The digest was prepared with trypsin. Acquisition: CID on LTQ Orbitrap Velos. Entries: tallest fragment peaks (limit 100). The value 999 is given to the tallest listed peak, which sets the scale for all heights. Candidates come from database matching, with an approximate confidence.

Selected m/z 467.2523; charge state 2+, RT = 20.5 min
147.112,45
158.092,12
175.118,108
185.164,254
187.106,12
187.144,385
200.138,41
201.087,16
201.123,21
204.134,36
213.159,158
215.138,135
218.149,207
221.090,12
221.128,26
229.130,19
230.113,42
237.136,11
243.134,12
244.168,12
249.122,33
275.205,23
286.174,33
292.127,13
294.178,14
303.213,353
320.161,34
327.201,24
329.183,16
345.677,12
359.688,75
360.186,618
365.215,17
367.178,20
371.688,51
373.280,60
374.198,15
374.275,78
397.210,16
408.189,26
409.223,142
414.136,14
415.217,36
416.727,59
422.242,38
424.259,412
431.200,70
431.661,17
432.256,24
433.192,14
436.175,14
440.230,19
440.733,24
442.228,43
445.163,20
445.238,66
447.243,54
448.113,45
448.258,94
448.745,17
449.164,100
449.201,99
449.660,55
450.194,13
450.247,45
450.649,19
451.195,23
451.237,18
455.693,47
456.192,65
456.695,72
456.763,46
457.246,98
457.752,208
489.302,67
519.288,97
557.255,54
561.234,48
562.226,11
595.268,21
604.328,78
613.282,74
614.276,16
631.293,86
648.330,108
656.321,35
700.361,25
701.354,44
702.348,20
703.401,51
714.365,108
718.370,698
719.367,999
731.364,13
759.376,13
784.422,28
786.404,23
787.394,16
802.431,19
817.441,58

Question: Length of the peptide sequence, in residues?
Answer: The peptide has 8 residues.

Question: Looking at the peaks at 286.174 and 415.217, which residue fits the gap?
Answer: Gap: 129.043 | Match: glutamate (E) | Residue mass: 129.043

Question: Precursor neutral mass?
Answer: The expression (m/z − 1.00728) × 2 evaluates to 932.490 Da.

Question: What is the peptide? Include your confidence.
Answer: TIAESEKR (prob. 99%)

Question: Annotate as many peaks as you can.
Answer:
y1-17 158.092
y1 175.118
a2 187.144
internal AE 201.087
b2 215.138
b3 286.174
y2 303.213
y6^2+ 360.186
b7-17^2+ 371.688
b4-18 397.210
b4 415.217
y7^2+ 416.727
y3 432.256
y4 519.288
b6-18 613.282
b6 631.293
y5 648.330
y6-18 701.354
y6-17 702.348
y6 719.367
b7 759.376

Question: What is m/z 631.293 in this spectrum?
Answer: m/z: 631.293 | Ion: b6 | Description: the first 6 residues (TIAESE), charge 1+

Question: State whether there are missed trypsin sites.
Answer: After K7; 1 in total.

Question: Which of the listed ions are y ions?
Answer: y1, y2, y3, y4, y5, y6 and y7.